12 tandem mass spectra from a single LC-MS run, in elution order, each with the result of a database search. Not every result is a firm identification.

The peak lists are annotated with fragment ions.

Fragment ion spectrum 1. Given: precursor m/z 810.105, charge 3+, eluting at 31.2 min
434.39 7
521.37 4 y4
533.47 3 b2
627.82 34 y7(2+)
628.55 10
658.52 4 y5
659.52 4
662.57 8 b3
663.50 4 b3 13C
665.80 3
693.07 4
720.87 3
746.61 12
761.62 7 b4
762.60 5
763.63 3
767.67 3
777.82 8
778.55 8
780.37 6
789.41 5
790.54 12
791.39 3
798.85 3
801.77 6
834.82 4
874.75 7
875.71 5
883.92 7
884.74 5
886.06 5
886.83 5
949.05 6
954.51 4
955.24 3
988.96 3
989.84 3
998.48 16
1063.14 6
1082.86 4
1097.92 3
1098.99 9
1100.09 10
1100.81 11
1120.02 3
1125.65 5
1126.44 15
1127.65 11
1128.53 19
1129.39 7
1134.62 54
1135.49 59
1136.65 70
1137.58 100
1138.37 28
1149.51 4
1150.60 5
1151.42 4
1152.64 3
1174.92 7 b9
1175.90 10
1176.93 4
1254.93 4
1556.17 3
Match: (+304.21)-EVEVIGGADK(+304.21)YHSVC(+57.02)R isolated at M+1
Conf.: 0.65

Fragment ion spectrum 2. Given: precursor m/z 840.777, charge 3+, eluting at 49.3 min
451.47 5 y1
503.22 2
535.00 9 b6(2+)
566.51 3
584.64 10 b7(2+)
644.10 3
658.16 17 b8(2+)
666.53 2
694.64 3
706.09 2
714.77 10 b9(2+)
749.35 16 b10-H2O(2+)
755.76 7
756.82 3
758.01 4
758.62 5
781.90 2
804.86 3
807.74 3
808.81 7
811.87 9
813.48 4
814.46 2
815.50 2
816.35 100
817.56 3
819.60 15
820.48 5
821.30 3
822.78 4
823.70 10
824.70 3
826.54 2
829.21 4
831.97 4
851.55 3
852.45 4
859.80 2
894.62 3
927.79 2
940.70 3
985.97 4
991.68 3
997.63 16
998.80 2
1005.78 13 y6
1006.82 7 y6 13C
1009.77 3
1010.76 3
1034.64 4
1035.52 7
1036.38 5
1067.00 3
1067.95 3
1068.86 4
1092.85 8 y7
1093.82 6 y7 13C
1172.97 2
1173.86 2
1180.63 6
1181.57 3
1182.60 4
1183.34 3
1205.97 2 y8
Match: (+304.21)-M(+15.99)STYHQVFLSPNEDVK(+304.21) isolated at M+1
Conf.: 0.95
Molecular formula: C100[13C]14H177N23[15N]4O34S
Theoretical neutral mass: 2518.3023 Da
Protein: WD repeat- and FYVE domain-containing protein 4 (WDFY4, Q6ZS81)
Protein positions: 2087-2102

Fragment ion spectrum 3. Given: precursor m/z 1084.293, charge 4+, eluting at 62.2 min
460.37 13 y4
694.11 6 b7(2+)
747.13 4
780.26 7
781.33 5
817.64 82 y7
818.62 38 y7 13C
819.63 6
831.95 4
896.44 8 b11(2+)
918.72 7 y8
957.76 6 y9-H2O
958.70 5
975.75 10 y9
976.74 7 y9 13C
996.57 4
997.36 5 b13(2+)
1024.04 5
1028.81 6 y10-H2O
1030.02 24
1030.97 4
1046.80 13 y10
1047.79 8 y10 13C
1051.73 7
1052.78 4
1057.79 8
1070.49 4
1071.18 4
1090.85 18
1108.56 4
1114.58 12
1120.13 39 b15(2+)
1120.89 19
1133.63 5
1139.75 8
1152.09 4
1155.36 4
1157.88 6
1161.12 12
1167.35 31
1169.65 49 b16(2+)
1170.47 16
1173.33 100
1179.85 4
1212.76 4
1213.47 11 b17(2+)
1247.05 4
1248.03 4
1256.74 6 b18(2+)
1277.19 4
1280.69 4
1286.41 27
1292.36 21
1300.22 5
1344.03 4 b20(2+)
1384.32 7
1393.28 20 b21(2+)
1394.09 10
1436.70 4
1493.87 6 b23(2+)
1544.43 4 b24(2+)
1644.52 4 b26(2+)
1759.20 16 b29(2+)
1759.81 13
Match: (+304.21)-K(+304.21)TSTEC(+57.02)ASSTEN(+0.98)SFVVSSSSVSNTTVAGTPPYPTSR isolated at M+1
Conf.: 0.90
Molecular formula: C170[13C]14H296N44[15N]4O69S
Theoretical neutral mass: 4332.1201 Da
Protein: Telomere-associated protein RIF1 (RIF1, Q5UIP0)
Protein positions: 1182-1217

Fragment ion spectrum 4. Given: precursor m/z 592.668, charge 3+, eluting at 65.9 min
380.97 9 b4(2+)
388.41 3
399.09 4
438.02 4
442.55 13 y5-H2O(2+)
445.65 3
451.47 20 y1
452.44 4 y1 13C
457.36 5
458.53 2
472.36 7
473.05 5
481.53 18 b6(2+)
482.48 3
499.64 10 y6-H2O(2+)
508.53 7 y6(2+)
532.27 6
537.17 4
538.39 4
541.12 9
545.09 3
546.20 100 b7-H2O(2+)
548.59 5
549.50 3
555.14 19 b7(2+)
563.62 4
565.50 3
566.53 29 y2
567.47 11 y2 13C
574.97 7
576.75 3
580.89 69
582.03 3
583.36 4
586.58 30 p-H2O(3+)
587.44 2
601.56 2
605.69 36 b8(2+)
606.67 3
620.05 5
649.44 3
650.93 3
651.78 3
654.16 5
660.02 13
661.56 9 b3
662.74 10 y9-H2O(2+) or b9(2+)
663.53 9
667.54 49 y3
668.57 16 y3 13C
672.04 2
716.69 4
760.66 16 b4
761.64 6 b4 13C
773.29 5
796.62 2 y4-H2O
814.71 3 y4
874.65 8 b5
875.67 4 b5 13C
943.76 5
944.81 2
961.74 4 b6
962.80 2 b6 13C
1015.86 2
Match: (+304.21)-ENIVNSFTDK(+304.21) isolated at M+1
Conf.: 0.99
Molecular formula: C66[13C]14H129N15[15N]4O25
Theoretical neutral mass: 1773.9758 Da
Protein: Serine/threonine-protein kinase greatwall (MASTL, Q96GX5)
Protein positions: 507-516

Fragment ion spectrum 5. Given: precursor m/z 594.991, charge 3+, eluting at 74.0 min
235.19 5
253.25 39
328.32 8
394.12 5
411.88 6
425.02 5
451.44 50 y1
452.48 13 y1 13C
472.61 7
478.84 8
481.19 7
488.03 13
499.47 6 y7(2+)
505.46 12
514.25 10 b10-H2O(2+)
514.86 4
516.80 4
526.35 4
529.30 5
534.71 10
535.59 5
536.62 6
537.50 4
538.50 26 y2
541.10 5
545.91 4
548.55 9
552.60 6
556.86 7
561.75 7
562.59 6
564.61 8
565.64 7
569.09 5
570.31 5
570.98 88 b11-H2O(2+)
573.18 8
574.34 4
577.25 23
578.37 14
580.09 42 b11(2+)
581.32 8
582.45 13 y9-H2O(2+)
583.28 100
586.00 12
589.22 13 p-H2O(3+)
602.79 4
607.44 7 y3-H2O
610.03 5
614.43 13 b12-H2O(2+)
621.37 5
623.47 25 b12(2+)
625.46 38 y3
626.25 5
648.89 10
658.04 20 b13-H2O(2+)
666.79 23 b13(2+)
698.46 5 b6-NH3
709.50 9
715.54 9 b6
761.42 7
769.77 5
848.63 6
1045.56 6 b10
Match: QDLMNIAGTTLSSK(+304.21)
Conf.: 0.99
Molecular formula: C69[13C]7H132N18[15N]2O26S
Theoretical neutral mass: 1781.9518 Da
Protein: T-complex protein 1 subunit beta (CCT2, P78371)
Protein positions: 157-170

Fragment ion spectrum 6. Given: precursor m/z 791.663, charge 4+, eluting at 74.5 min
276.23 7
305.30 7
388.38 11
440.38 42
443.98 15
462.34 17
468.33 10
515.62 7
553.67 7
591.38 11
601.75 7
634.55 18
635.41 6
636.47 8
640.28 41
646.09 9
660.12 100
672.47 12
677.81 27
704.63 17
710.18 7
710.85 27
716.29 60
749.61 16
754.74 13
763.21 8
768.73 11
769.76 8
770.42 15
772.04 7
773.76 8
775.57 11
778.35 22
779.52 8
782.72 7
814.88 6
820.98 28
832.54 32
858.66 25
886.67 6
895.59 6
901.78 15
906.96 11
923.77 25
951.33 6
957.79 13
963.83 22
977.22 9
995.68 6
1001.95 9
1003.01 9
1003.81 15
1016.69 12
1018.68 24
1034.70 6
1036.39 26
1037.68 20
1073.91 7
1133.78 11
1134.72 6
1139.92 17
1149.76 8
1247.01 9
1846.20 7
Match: unidentified

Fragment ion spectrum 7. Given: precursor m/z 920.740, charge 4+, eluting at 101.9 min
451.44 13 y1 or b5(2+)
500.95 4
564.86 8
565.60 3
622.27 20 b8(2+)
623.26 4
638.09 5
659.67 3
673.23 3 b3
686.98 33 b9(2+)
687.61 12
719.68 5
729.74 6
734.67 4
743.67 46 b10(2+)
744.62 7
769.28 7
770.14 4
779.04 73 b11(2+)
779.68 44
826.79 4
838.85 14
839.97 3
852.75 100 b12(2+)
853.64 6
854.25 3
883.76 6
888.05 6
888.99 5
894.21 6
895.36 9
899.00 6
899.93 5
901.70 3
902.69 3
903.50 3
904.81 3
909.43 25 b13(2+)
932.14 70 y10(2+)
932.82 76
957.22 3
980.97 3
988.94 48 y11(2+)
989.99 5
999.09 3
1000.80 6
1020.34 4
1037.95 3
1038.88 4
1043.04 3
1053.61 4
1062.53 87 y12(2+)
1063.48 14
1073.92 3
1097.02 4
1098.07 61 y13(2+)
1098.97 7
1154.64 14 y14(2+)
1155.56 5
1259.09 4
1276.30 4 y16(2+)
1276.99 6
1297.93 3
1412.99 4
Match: (+304.21)-HAC(+57.02)VEVQDEIAFIPNDVYFEK(+304.21)DK(+304.21) isolated at M+1
Conf.: 0.90
Runners-up: (+304.21)-HAC(+57.02)VEVQDEIAFIPN(+0.98)DVYFEK(+304.21)DK(+304.21) (0.10)
Deamidation and a 13C precursor both add about 1 Da.
Molecular formula: C148[13C]21H259N33[15N]6O49S
Theoretical neutral mass: 3677.9221 Da
Protein: DNA mismatch repair protein Msh2 (MSH2, P43246)
Protein positions: 639-661

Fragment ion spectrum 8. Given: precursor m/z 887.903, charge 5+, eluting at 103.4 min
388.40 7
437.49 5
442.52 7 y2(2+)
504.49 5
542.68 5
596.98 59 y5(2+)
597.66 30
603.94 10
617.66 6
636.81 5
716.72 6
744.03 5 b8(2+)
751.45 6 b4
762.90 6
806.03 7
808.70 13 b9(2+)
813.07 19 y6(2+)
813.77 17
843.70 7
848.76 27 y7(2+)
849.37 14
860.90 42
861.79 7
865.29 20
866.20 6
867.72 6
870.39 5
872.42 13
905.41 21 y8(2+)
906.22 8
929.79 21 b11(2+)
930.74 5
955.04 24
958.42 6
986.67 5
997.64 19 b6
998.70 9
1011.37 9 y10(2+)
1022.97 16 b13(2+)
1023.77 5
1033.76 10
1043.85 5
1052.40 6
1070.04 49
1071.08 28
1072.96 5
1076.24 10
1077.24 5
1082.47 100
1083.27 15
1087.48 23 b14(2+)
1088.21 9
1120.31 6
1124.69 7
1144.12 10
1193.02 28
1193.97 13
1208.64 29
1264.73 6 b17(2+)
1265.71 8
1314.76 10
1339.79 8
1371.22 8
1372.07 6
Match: (+304.21)-AMDEMN(+0.98)GK(+304.21)EIEGEEIEIVLAK(+304.21)PPDK(+304.21)K(+304.21)
Conf.: 0.95
Molecular formula: C165[13C]35H333N35[15N]10O60S2
Theoretical neutral mass: 4434.4709 Da
Protein: Heterogeneous nuclear ribonucleoprotein R (HNRNPR, O43390)
Protein positions: 390-415

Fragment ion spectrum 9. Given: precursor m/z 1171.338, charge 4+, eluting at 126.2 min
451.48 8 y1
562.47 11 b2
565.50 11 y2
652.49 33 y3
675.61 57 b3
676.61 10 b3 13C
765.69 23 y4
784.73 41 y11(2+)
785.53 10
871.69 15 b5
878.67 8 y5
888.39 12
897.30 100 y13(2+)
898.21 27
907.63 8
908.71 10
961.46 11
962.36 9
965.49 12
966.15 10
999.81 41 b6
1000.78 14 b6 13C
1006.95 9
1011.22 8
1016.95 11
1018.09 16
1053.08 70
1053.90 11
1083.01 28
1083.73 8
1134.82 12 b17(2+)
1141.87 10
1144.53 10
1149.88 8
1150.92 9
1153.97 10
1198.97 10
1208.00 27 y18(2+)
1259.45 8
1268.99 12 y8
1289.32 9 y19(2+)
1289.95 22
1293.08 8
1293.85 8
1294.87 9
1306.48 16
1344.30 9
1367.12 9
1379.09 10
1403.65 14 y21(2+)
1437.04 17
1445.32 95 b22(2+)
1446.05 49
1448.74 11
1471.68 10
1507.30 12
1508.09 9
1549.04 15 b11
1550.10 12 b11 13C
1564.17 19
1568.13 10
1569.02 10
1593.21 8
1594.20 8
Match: (+304.21)-QEIPVQPTTSYSIQN(+0.98)LYSYENQPQPSDEC(+57.02)TLLSNK(+304.21) isolated at M+1
Conf.: 0.40
Runners-up: (+304.21)-QEIPVQ(+0.98)PTTSYSIQNLYSYENQPQPSDEC(+57.02)TLLSNK(+304.21) isolated at M+1 (0.15); (+304.21)-QEIPVQPTTSYSIQ(+0.98)NLYSYENQPQPSDEC(+57.02)TLLSNK(+304.21) isolated at M+1 (0.10); (+304.21)-QEIPVQPTTSYSIQNLYSYEN(+0.98)QPQPSDEC(+57.02)TLLSNK(+304.21) isolated at M+1 (0.10)

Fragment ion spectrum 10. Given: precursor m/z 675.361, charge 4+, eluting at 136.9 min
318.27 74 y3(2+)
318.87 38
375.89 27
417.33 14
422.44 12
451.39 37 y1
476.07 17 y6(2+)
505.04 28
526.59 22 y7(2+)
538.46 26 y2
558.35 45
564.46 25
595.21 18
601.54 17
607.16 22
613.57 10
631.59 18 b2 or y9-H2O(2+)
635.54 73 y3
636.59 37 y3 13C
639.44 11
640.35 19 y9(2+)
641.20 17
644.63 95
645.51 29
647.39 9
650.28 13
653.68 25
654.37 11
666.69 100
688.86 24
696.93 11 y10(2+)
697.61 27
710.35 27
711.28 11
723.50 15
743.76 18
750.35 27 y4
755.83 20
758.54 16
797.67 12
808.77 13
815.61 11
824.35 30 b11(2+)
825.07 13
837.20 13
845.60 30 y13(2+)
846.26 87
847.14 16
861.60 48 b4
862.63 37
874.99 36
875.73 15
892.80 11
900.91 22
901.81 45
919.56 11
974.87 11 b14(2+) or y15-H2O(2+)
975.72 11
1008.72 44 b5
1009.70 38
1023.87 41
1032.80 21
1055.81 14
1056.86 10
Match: (+304.21)-YYTEFPTVLDITAEDPSK(+304.21) isolated at M+1
Conf.: 0.99
Molecular formula: C112[13C]14H191N21[15N]4O39
Theoretical neutral mass: 2696.4082 Da
Protein: Histone acetyltransferase type B catalytic subunit (HAT1, O14929)
Protein positions: 263-280

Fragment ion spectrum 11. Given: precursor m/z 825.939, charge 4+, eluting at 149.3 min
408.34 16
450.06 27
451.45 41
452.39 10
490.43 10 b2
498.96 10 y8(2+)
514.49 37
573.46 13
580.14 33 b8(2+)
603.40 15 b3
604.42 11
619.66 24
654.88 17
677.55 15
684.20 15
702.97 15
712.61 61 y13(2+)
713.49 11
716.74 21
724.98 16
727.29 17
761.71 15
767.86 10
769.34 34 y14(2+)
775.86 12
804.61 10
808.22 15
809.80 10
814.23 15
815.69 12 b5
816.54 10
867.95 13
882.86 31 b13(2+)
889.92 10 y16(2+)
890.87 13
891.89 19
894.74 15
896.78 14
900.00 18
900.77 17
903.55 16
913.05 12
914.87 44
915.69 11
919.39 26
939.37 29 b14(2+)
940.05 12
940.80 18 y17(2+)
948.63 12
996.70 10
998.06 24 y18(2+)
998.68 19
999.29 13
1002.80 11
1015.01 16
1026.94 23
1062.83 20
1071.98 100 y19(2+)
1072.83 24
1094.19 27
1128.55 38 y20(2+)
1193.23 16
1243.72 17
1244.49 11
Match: (+304.21)-ANILVTELFDTELIGEGALPSYEHAHR isolated at M+1
Conf.: 0.99
Molecular formula: C142[13C]7H232N36[15N]2O46
Theoretical neutral mass: 3298.7158 Da
Protein: Protein arginine N-methyltransferase 7 (PRMT7, Q9NVM4)
Protein positions: 138-164

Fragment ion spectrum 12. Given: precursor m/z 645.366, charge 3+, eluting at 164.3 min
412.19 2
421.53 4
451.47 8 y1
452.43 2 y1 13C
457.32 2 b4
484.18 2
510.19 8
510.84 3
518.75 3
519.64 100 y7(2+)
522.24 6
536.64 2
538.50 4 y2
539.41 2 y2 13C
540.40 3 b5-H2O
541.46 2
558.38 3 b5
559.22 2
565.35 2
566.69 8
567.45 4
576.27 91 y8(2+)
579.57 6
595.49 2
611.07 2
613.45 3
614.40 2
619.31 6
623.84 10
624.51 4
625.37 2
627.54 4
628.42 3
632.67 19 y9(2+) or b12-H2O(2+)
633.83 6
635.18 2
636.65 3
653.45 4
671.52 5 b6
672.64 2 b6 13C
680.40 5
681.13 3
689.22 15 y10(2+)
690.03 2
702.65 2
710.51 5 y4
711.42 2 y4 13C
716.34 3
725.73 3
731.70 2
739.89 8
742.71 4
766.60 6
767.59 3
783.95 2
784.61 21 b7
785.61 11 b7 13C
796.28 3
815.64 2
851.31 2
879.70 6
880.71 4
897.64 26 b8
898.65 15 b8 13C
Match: EDVLTLLLPVMGDSK(+304.21)
Conf.: 0.99
Molecular formula: C80[13C]7H149N17[15N]2O27S
Theoretical neutral mass: 1933.0767 Da
Protein: 26S proteasome non-ATPase regulatory subunit 2 (PSMD2, Q13200)
Protein positions: 495-509

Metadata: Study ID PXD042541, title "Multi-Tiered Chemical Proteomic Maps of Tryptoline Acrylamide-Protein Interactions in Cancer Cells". Source organism: Homo sapiens. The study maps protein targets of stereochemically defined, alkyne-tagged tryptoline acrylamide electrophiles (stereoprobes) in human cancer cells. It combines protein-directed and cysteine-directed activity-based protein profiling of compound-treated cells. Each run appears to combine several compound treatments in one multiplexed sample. Human cancer cells treated with alkynylated stereoprobes; labelled proteins enriched and analysed by multiplexed chemoproteomic LC-MS/MS on Orbitrap Fusion/Eclipse. Conditions of this sample: strain: Ramos; material: cells. The proteins underwent trypsin digestion. Fragmentation mode: CID. The fragment scans are low resolution (about ±0.5 m/z).